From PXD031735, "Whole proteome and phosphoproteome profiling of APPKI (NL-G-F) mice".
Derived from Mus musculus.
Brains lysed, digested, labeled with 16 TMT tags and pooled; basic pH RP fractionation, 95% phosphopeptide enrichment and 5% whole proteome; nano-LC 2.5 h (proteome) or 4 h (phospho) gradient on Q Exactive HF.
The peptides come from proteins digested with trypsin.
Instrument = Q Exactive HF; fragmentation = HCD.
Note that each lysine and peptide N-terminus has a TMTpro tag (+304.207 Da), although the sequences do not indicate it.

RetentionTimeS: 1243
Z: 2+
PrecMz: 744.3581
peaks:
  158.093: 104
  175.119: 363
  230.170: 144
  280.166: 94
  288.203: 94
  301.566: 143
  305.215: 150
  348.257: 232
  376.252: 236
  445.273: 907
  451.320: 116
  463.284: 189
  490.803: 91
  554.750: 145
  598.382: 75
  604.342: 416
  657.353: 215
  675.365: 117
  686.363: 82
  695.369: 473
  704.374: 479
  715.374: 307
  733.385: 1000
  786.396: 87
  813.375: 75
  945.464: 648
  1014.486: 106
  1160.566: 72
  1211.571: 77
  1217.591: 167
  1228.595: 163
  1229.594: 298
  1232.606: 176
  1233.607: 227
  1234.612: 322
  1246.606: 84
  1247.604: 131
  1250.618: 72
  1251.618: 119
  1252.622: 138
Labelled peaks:
y1-17 158.093
y1 175.119
y2 288.203
whole tag 305.215
a1 348.257
b1 376.252
b2-98 445.273
y5 604.342
b4-98 657.353
prec-98^2+ 695.369
y6-18 715.374
y6 733.385
b5-98 786.396
y8 945.464
y9-98 1014.486
Interpretation: AS(+79.97)PDESQTLR
Probability correct: 99%
Alternatives: nothing close
Modified residues: phosphorylation on S2
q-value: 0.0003
Protein: Disks large-associated protein 1 (Dlgap1, Q9D415)
Protein positions: 168-177
Order taken from the database: P3-D4, S6-T8